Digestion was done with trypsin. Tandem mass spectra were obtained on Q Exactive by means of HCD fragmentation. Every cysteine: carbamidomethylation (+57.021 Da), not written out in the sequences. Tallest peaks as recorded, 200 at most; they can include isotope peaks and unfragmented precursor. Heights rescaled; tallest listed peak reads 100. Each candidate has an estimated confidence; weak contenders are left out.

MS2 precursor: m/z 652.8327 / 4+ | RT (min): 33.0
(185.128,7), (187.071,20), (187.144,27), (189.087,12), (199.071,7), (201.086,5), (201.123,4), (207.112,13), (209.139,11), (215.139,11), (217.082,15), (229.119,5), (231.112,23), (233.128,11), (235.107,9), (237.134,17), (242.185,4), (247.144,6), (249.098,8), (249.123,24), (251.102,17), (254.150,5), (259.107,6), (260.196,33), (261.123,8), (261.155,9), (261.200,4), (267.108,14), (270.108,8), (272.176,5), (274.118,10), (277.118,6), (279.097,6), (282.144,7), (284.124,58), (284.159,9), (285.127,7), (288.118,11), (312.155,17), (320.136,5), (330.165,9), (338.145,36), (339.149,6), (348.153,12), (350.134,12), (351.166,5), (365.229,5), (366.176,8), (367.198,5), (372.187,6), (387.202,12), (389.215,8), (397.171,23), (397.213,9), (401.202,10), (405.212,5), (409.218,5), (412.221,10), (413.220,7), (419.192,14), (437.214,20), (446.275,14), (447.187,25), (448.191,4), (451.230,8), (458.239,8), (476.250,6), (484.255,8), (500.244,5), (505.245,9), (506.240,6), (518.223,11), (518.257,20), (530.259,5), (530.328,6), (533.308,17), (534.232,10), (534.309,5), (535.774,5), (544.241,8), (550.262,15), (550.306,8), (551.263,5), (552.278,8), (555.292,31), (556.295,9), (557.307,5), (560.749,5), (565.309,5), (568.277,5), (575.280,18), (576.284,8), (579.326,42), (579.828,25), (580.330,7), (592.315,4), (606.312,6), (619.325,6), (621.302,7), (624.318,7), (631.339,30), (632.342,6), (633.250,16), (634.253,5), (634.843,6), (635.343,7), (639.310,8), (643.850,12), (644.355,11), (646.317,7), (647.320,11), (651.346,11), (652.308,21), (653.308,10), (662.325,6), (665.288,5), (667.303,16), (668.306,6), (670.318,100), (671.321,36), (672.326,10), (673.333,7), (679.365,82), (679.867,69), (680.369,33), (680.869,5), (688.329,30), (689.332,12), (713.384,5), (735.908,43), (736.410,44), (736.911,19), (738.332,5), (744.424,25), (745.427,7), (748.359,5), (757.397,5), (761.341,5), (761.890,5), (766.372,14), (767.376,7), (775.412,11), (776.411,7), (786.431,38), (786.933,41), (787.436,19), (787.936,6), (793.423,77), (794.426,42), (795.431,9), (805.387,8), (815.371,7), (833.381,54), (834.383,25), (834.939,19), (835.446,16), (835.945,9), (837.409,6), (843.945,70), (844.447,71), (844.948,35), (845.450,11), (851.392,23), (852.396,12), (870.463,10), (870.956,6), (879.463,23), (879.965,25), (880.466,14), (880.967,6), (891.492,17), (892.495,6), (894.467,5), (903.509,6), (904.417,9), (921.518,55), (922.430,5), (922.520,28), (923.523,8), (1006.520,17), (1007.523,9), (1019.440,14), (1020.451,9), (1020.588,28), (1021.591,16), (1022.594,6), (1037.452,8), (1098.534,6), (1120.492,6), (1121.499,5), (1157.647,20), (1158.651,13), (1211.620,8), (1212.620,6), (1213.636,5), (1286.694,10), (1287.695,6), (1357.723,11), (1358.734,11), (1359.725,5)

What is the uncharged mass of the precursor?
The calculation (m/z − 1.00728) × 4 returns 2607.302 Da.

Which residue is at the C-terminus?
K, that is, lysine.

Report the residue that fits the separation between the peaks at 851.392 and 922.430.
A difference of 71.038 is observed; it matches alanine (A), residue mass 71.037.

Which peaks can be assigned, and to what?
185.128 -> int IA | 187.071 -> int AD | 187.144 -> int TI-CO | 189.087 -> int DT-CO | 199.071 -> int DT-H2O | 201.086 -> int AE | 207.112 -> int YA-CO | 209.139 -> int HV-CO | 215.139 -> int TI | 217.082 -> int DT | 233.128 -> int PY-CO | 235.107 -> int YA | 237.134 -> int HV | 242.185 -> y2-H2O | 249.098 -> int EH-H2O | 249.123 -> a2 | 251.102 -> int YS | 259.107 -> b2-H2O | 260.196 -> y2 | 261.123 -> int PY | 261.200 -> y2+i | 267.108 -> int EH | 270.108 -> int ADT-H2O | 274.118 -> int SW | 277.118 -> b2 | 279.097 -> int DY | 284.124 -> int PAD | 285.127 -> int PAD+i | 288.118 -> int ADT | 312.155 -> int DTI-H2O | 320.136 -> int AEH-H2O | 330.165 -> int DTI | 338.145 -> int AEH | 339.149 -> int AEH+i | 348.153 -> int PYS | 350.134 -> int ADY | 365.229 -> int HVK | 366.176 -> int EHV | 387.202 -> b3-H2O | 389.215 -> int KPY | 397.213 -> y6²⁺ | 401.202 -> int ADTI | 405.212 -> b3 | 412.221 -> int KPAD | 437.214 -> int AEHV | 446.275 -> y3 | 447.187 -> int PADY | 448.191 -> int PADY+i | 451.230 -> int IAEH | 476.250 -> int KPYS | 484.255 -> b4-H2O | 518.223 -> int PADYA | 533.308 -> y4 | 534.232 -> int PYSW | 534.309 -> y4+i | 550.262 -> int YSWL | 551.263 -> int YSWL+i | 555.292 -> b5-H2O | 556.295 -> b5-H2O+i | 560.749 -> b10-H2O²⁺ | 579.326 -> y9²⁺ | 579.828 -> y9²⁺+i | 580.330 -> y9²⁺+2i | 633.250 -> int PADYAD | 634.253 -> int PADYAD+i | 634.843 -> y10-H2O²⁺ | 635.343 -> y10-H2O²⁺+i | 643.850 -> y10²⁺ | 644.355 -> y10²⁺+i | 647.320 -> int PYSWL | 670.318 -> b6-H2O | 671.321 -> b6-H2O+i | 672.326 -> b6-H2O+2i | 673.333 -> b6-H2O+3i | 679.365 -> y11²⁺ | 679.867 -> y11²⁺+i | 680.369 -> y11²⁺+2i | 680.869 -> y11²⁺+3i | 688.329 -> b6 | 689.332 -> b6+i | 735.908 -> y12²⁺ | 736.410 -> y12²⁺+i | 736.911 -> y12²⁺+2i | 775.412 -> y6-H2O | 776.411 -> y6-H2O+i | 786.431 -> y13²⁺ | 786.933 -> y13²⁺+i | 787.436 -> y13²⁺+2i | 787.936 -> y13²⁺+3i | 793.423 -> y6 | 794.426 -> y6+i | 795.431 -> y6+2i | 833.381 -> b7-H2O | 834.383 -> b7-H2O+i | 834.939 -> y14-H2O²⁺ | 835.446 -> y14-H2O²⁺+i | 835.945 -> y14-H2O²⁺+2i | 843.945 -> y14²⁺ | 844.447 -> y14²⁺+i | 844.948 -> y14²⁺+2i | 845.450 -> y14²⁺+3i | 851.392 -> b7 | 852.396 -> b7+i | 870.463 -> y15-H2O²⁺ | 870.956 -> y15-H2O²⁺+i | 879.463 -> y15²⁺ | 879.965 -> y15²⁺+i | 880.466 -> y15²⁺+2i | 880.967 -> y15²⁺+3i | 903.509 -> y7-H2O | 904.417 -> b8-H2O | 921.518 -> y7 | 922.430 -> b8 | 922.520 -> y7+i | 923.523 -> y7+2i | 1019.440 -> b9-H2O | 1020.451 -> b9-H2O+i | 1020.588 -> y8 | 1021.591 -> y8+i | 1022.594 -> y8+2i | 1037.452 -> b9 | 1120.492 -> b10-H2O | 1121.499 -> b10-H2O+i | 1157.647 -> y9 | 1158.651 -> y9+i | 1286.694 -> y10 | 1287.695 -> y10+i | 1357.723 -> y11 | 1358.734 -> y11+i

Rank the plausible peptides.
EFKPADYADTIAEHVKPYSWLK (99%)